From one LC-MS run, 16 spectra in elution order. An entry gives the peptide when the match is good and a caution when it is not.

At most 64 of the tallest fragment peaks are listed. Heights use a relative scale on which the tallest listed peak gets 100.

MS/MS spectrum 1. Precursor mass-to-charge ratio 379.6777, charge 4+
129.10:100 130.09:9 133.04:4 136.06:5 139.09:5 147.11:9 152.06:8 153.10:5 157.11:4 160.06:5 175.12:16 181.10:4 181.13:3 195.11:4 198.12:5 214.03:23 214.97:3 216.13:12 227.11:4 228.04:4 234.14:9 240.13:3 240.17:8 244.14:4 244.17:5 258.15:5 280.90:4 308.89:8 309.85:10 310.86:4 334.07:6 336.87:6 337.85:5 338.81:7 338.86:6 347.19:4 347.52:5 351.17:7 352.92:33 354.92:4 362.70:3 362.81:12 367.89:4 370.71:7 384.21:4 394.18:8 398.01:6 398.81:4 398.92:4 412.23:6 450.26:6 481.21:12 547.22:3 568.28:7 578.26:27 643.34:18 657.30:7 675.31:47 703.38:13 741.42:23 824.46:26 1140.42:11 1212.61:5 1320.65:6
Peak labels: y(1) 147.11, y(2) 234.14, y(3) 394.18, y(4) 481.21, y(5) 578.26, y(6) 675.31, b(2)++ 129.10, y(1)-NH3 130.09, y(2)-H2O 216.13, y(6)-H2O 657.30, b(2)-NH3 240.17, imm(C(cam)) 133.04
Peptide matches:
1) KKS[Phospho]SDSKPPSC[Carbamidomethyl]SK (confidence 45%)
2) KKSS[Phospho]DSKPPSC[Carbamidomethyl]SK (confidence 40%)
3) KKSSDS[Phospho]KPPSC[Carbamidomethyl]SK (confidence 10%)
Taxon: Mus musculus
Precursor neutral mass: 1514.682 Da

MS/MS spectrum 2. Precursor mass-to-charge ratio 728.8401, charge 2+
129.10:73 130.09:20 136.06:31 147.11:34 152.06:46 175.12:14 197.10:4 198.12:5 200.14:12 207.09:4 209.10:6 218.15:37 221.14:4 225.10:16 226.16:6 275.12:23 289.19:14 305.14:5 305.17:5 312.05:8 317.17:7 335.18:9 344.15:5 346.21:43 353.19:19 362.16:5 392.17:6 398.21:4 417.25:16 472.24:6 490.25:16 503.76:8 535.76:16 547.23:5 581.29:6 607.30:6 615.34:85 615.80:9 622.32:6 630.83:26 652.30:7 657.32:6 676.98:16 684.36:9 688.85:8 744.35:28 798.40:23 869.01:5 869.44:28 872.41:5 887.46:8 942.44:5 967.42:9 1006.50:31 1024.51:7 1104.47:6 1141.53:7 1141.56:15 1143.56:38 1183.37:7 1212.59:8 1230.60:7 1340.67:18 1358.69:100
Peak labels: y(1) 147.11, y(2) 218.15, y(3) 289.19, y(4) 346.21, y(5) 417.25, y(7) 615.34, y(10) 967.42, b(3) 353.19, b(4) 490.25, y(1)-H2O 129.10, y(1)-NH3 130.09, y(2)-H2O 200.14, y(8)-H3PO4 684.36, y(9)-H3PO4 798.40, y(10)-H3PO4 869.44, y(11)-H3PO4 1006.50, y(11)-H3PO4++ 503.76, y(12)-H3PO4 1143.56, y(13)-H3PO4 1230.60, y(13)-H3PO4++ 615.80, b(2)-H2O 198.12, b(3)-H2O 335.18, b(6)-H2O 657.32, b(7)-H3PO4 744.35, b(10)-H2O++ 547.23, b(11)-H3PO4++ 535.76, b(12)-H3PO4 1141.56, b(13)-H3PO4 1212.59, internal SH-CO 197.10, internal SH-H2O 207.09, internal HA 209.10, internal SH 225.10, internal HH 275.12, internal SHH-H2O 344.15, internal SHH 362.16
Peptide matches:
1) KSHHANS[Phospho]PTAGAAK (confidence 99%)
Chemical formula: C57H94N21O22P
Taxon: Mus musculus
Precursor neutral mass: 1455.666 Da

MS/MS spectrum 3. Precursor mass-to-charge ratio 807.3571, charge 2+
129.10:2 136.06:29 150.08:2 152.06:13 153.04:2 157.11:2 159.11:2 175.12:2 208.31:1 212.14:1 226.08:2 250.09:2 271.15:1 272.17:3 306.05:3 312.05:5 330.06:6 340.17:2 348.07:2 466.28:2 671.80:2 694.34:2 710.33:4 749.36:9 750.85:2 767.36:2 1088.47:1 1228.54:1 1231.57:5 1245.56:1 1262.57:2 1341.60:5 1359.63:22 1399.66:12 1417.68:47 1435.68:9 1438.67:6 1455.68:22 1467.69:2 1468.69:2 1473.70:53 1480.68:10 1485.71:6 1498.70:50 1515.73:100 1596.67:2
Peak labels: y(1) 175.12, y(2) 272.17, b(2) 271.15, y(1)-H2O 157.11, y(12)-H3PO4 1245.56, y(13)-H3PO4 1359.63, b(3)-H3PO4 340.17, b(11)-H3PO4 1088.47, b(13)-H3PO4 1341.60
Peptide matches:
1) RNS[Phospho]SSSSSPSERPR (confidence 25%)
2) RNSSSSSS[Phospho]PSERPR (confidence 20%)
3) RNSSSSSSPS[Phospho]ERPR (confidence 15%)
4) RNSSSSS[Phospho]SPSERPR (confidence 10%)
Precursor neutral mass: 1612.700 Da

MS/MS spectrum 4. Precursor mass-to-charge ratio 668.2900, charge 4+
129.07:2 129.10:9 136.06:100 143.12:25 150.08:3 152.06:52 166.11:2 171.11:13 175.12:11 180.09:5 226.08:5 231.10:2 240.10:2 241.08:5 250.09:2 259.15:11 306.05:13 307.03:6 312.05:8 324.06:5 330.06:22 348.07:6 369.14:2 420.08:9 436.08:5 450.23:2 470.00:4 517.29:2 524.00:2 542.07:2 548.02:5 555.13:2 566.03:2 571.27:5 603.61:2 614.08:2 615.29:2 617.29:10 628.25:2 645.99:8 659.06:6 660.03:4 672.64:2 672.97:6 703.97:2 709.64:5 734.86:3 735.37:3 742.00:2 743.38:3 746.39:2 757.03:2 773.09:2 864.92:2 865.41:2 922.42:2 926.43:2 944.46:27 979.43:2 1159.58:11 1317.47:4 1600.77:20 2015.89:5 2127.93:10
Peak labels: y(1) 175.12, y(2)++ 166.11, y(4) 517.29, y(4)++ 259.15, y(9) 944.46, y(11) 1159.58, b(2) 171.11, y(5)-NH3 615.29, y(9)-H2O 926.43, y(14)-H3PO4++ 743.38, y(15)-H3PO4 1600.77, y(16)-H3PO4++ 864.92, y(17)-H3PO4++ 922.42, y(19)-H3PO4 2015.89, a(2) 143.12
Peptide matches:
1) AVEEQGDDQDS[Phospho]EKSKPAGSDGERR (confidence 85%)
Chemical formula: C101H165N34O49P
Taxon: Mus musculus
Precursor neutral mass: 2669.131 Da

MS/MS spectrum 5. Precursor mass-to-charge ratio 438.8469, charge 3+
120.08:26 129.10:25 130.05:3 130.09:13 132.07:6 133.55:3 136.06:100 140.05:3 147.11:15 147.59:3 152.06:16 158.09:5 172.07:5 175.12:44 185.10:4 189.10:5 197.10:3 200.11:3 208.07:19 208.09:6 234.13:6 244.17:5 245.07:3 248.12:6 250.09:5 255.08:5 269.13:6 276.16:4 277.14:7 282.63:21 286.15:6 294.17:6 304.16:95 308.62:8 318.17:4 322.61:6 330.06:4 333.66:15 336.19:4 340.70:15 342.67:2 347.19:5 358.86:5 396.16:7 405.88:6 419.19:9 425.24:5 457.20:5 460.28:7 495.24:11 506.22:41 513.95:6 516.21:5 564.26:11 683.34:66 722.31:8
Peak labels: y(1) 175.12, y(2) 304.16, y(3) 419.19, y(4) 506.22, b(2) 294.17, b(2)++ 147.59, b(4) 495.24, b(4)++ 248.12, y(1)-NH3 158.09, y(2)-H2O 286.15, y(6)-H3PO4 722.31, b(2)-H2O 276.16, b(2)-NH3 277.14, b(5)-H3PO4 564.26, b(5)-H3PO4++ 282.63, b(5)-H2O++ 322.61, b(8)-H3PO4++ 457.20, imm(F) 120.08
Peptide matches:
1) HRSNS[Phospho]FSDER (confidence 98%)
Chemical formula: C49H76N19O22P
Taxon: Mus musculus
Precursor neutral mass: 1313.519 Da

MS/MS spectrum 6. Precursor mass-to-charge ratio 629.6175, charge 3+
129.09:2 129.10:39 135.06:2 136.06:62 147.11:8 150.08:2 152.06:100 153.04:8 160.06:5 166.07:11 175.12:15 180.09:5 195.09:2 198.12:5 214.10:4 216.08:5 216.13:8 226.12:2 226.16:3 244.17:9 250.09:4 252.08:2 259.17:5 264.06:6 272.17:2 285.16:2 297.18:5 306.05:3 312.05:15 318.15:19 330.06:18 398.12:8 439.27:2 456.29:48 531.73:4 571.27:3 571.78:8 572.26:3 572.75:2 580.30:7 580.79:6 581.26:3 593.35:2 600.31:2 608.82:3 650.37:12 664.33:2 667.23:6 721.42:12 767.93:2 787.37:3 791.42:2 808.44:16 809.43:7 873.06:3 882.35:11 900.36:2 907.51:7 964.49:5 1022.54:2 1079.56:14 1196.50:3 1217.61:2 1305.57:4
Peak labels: y(1) 175.12, y(4) 456.29, y(5) 593.35, y(5)++ 297.18, y(6) 650.37, y(7) 721.42, y(8) 808.44, y(9) 907.51, y(10) 1022.54, y(11) 1079.56, y(12)++ 608.82, b(2) 216.13, y(4)-NH3 439.27, y(8)-NH3 791.42, y(13)-NH3++ 664.33, y(15)-H3PO4++ 787.37, b(2)-H2O 198.12, b(3)-H3PO4 285.16, b(8)-H3PO4 882.35, b(12)-H3PO4 1196.50
Peptide matches:
1) SKS[Phospho]C[Carbamidomethyl]QHGDVSAGHPLAR (confidence 85%)
2) S[Phospho]KSC[Carbamidomethyl]QHGDVSAGHPLAR (confidence 10%)
Chemical formula: C73H120N27O28PS
Taxon: Mus musculus
Precursor neutral mass: 1885.831 Da

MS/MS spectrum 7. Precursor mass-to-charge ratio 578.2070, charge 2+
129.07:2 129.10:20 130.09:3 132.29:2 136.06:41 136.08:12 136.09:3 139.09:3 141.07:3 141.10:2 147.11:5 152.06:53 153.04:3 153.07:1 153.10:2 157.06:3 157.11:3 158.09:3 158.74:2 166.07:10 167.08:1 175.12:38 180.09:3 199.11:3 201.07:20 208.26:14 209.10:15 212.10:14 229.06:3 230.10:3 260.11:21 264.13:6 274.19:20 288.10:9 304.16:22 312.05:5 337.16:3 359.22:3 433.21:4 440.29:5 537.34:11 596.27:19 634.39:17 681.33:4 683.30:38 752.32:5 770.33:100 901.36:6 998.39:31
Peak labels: y(1) 175.12, y(2) 304.16, y(3) 433.21, y(4) 596.27, y(5) 683.30, y(6) 770.33, y(1)-H2O 157.11, y(1)-NH3 158.09, y(6)-H2O 752.32, b(2)-H3PO4 157.06, b(3)-H3PO4 288.10, imm(Y) 136.08
Peptide matches:
1) SS[Phospho]MSSYEER (confidence 60%)
2) S[Phospho]SMSSYEER (confidence 35%)
Taxon: Mus musculus
Precursor neutral mass: 1154.399 Da

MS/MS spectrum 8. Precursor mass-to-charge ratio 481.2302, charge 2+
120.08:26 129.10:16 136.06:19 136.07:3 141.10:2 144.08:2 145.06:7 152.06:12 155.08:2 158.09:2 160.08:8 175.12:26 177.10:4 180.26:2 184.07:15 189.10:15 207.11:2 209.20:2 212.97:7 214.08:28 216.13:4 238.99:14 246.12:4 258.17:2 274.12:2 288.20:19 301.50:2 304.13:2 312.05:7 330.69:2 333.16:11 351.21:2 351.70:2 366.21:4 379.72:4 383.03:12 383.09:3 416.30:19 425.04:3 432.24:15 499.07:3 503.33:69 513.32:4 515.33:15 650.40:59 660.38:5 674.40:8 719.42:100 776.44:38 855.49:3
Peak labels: y(1) 175.12, y(2) 288.20, y(3) 416.30, y(4) 503.33, y(5) 650.40, b(2) 145.06, y(1)-NH3 158.09, y(6)-H3PO4 719.42, y(7)-H3PO4 776.44, b(3)-H3PO4 214.08, parent-H3PO4++ 432.24, internal SK 216.13, imm(F) 120.08
Peptide matches:
1) SGS[Phospho]FSKLR (confidence 99%)
Chemical formula: C38H65N12O15P
Taxon: Mus musculus
Precursor neutral mass: 960.446 Da

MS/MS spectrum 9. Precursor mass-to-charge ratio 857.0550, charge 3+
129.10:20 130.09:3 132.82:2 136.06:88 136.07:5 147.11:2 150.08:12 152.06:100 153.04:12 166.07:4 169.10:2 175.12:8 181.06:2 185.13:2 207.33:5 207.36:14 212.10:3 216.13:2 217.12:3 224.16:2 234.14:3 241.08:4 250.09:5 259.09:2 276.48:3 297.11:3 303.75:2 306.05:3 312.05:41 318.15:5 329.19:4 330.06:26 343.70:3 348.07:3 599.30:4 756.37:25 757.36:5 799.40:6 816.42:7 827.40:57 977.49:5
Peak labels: y(1) 147.11, y(2) 234.14, y(9) 977.49, b(3) 329.19, b(7) 756.37, b(8) 827.40, y(1)-H2O 129.10, y(1)-NH3 130.09, y(2)-H2O 216.13, y(2)-NH3 217.12, a(8) 799.40
Peptide matches:
1) TARPNSEAPLS[Phospho]GSEDADDSNKLSK (confidence 45%)
2) TARPNSEAPLSGS[Phospho]EDADDSNKLSK (confidence 45%)
Taxon: Mus musculus
Precursor neutral mass: 2568.143 Da

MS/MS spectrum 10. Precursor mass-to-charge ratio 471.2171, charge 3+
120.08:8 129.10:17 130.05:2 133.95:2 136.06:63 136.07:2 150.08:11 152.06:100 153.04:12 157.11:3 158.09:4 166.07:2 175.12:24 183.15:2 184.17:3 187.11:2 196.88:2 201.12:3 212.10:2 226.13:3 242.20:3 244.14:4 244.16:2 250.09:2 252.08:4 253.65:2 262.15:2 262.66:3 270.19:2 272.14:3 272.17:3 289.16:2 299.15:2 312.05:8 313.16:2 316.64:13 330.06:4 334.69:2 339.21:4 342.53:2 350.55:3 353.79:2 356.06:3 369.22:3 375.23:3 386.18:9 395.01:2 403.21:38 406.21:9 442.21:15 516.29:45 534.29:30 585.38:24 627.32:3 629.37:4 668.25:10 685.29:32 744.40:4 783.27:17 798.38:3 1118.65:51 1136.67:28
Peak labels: y(1) 175.12, y(2) 289.16, y(3) 403.21, y(4) 516.29, y(5) 629.37, y(6) 744.40, b(2) 244.14, b(6) 783.27, y(1)-H2O 157.11, y(1)-NH3 158.09, y(2)-NH3 272.14, y(3)-NH3 386.18, b(2)-H2O 226.13, b(3)-H3PO4 313.16, b(4)-H3PO4 442.21, b(6)-H3PO4 685.29, b(7)-H3PO4 798.38
Peptide matches:
1) SRS[Phospho]EQDLLNNR (confidence 80%)
2) S[Phospho]RSEQDLLNNR (confidence 20%)
Taxon: Mus musculus
Precursor neutral mass: 1410.629 Da

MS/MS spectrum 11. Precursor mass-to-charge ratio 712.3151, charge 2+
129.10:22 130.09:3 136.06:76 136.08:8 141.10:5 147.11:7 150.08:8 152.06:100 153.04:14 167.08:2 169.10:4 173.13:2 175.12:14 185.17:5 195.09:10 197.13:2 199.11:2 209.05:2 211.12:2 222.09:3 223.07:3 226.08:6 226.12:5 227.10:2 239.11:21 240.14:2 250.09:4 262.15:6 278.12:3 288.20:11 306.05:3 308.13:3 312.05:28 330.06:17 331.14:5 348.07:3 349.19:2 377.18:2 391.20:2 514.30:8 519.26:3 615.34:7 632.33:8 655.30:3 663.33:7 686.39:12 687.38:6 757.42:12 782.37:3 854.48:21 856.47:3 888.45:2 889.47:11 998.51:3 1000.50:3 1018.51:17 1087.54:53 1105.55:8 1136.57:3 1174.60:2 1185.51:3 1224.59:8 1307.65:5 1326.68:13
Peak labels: y(1) 175.12, y(2) 262.15, y(3) 391.20, y(4) 519.26, y(5) 632.33, y(8) 889.47, y(9) 1018.51, y(10) 1185.51, b(2) 239.11, y(9)-H2O 1000.50, y(10)-H3PO4 1087.54, y(11)-H3PO4 1224.59, b(3)-H3PO4 308.13, a(2) 211.12, parent-H3PO4++ 663.33
Peptide matches:
1) THS[Phospho]EGSLLQESR (confidence 99%)
Chemical formula: C54H91N18O25P
Taxon: Mus musculus
Precursor neutral mass: 1422.616 Da

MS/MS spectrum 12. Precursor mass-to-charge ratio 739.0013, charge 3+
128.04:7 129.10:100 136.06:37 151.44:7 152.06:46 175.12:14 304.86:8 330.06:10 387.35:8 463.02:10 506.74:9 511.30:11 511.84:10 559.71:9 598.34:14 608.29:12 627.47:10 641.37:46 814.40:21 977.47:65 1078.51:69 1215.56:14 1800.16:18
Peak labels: y(1) 175.12, y(5) 511.30, y(6) 598.34, y(8) 814.40, y(9) 977.47, y(10) 1078.51, y(11) 1215.56, y(11)++ 608.29
Peptide matches:
1) FKNES[Phospho]NSLHTYSESPAAPR (confidence 55%)
2) FKNESNS[Phospho]LHTYSESPAAPR (confidence 30%)
Precursor neutral mass: 2213.982 Da

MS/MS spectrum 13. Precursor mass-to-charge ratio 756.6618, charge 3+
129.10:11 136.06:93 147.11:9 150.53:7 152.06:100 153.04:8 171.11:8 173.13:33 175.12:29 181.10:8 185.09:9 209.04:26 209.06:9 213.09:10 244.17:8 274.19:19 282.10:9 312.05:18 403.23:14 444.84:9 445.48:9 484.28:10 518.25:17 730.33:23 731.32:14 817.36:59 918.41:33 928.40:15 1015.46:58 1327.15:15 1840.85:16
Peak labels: y(1) 175.12, y(2) 274.19, y(3) 403.23, y(4) 518.25, y(6) 730.33, y(7) 817.36, y(8) 918.41, b(10) 1015.46, a(2) 173.13, internal SP 185.09, internal PD 213.09
Peptide matches:
1) SLSNSNPDISGT[Phospho]PTSPDDEVR (confidence 30%)
2) S[Phospho]LSNSNPDISGTPTSPDDEVR (confidence 15%)
3) SLSNS[Phospho]NPDISGTPTSPDDEVR (confidence 15%)
4) SLSNSNPDIS[Phospho]GTPTSPDDEVR (confidence 15%)
Precursor neutral mass: 2266.964 Da

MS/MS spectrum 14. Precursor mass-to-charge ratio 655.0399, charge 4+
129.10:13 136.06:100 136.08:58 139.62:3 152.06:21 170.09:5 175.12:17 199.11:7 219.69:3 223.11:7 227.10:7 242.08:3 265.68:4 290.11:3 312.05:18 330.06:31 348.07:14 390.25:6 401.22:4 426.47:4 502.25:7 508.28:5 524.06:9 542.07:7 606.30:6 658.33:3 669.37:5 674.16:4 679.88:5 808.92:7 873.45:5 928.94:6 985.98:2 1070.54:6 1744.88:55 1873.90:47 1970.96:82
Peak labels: y(1) 175.12, y(3) 390.25, y(6) 669.37, y(14) 1744.88, y(15) 1873.90, y(16) 1970.96, y(16)++ 985.98, y(15)-NH3++ 928.94, b(3)-H3PO4 290.11, internal PE-CO 199.11, internal PE 227.10, imm(Y) 136.08
Peptide matches:
1) GS[Phospho]YGSDPEEEEYRQQLAAHSKR (confidence 60%)
2) GSYGS[Phospho]DPEEEEYRQQLAAHSKR (confidence 25%)
Taxon: Mus musculus
Precursor neutral mass: 2616.130 Da

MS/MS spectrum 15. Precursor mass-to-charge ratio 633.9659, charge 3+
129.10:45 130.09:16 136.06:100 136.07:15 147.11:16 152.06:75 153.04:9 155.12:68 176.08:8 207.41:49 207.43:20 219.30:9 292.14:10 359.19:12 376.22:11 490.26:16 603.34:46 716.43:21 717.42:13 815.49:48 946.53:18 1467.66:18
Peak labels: y(1) 147.11, y(3) 376.22, y(4) 490.26, y(5) 603.34, y(6) 716.43, y(7) 815.49, y(8) 946.53, y(1)-H2O 129.10, y(1)-NH3 130.09, y(3)-NH3 359.19, internal PGH 292.14
Peptide matches:
1) IS[Phospho]SKS[Phospho]PGHMVILNQTK (confidence 40%)
2) ISS[Phospho]KS[Phospho]PGHMVILNQTK (confidence 40%)
3) IS[Phospho]S[Phospho]KSPGHMVILNQTK (confidence 10%)
Taxon: Mus musculus
Precursor neutral mass: 1898.876 Da

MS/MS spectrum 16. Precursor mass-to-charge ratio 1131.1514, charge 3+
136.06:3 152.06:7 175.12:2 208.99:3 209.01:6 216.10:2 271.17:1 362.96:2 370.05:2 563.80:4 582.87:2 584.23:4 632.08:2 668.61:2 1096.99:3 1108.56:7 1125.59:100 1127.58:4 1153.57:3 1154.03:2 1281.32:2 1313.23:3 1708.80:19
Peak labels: y(1) 175.12, y(9) 1125.59, y(14) 1708.80, b(2) 216.10, y(9)-NH3 1108.56, y(18)-NH3++ 1096.99
Peptide matches:
1) NTQS[Phospho]EDNAELNSWNPQNEDPPRELC[Carbamidomethyl]TPR (confidence 35%)
2) NTQSEDNAELNS[Phospho]WNPQNEDPPRELC[Carbamidomethyl]TPR (confidence 20%)
Precursor neutral mass: 3390.432 Da

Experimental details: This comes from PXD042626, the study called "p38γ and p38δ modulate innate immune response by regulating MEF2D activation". The sample was prepared from Mus musculus. The study asks which substrates the alternative p38 kinases p38γ and p38δ phosphorylate in LPS-stimulated macrophages, using mice expressing kinase-inactive p38γ and lacking p38δ (KIKO), double knockout mice and wild type. Peritoneal macrophages, unstimulated or LPS-stimulated, were compared by phosphoproteomics in triplicate. The enzyme used for digestion was trypsin. Recorded on Q Exactive HF.